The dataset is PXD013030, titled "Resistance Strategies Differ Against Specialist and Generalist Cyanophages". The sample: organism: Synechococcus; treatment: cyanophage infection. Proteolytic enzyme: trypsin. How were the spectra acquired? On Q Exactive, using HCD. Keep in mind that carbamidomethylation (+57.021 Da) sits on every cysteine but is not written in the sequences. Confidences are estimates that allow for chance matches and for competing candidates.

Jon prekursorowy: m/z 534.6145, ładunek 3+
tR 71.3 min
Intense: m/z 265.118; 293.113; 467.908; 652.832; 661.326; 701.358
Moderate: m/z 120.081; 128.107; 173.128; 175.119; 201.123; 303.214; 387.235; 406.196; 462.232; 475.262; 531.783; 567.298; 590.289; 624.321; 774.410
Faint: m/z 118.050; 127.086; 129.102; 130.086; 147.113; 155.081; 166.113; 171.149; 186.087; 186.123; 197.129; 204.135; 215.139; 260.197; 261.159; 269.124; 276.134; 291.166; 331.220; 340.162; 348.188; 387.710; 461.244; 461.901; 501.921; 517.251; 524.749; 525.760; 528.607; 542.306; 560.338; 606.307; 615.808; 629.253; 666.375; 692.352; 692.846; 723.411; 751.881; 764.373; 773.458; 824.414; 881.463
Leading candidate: VTPGNASSDTIVERR, 0.99
Mods: none; Calculated mass: 1600.8169 Da; Error: +3.0 ppm; Matched intensity: 51%; Bonds covered: 9 of 14; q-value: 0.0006; Observed mass: 1600.822 Da; Order taken from the database: S7-D9, T10-E13
Ions assigned:
701.358	y(13)++
467.908	y(13)+++
652.832	y(12)++
173.128	a(2)
624.321	y(11)++
201.123	b(2)
175.119	y(1)
387.235	y(6)++
567.298	y(10)++
531.783	y(9)++
692.846	y(13)-NH3++
166.113	y(2)++
269.124	internal PGN
773.458	y(6)
692.352	y(13)-H2O++
751.881	y(14)++
340.162	internal PGNA
331.220	y(2)
615.808	y(11)-NH3++
542.306	y(4)-NH3
528.607	prec-H2O+++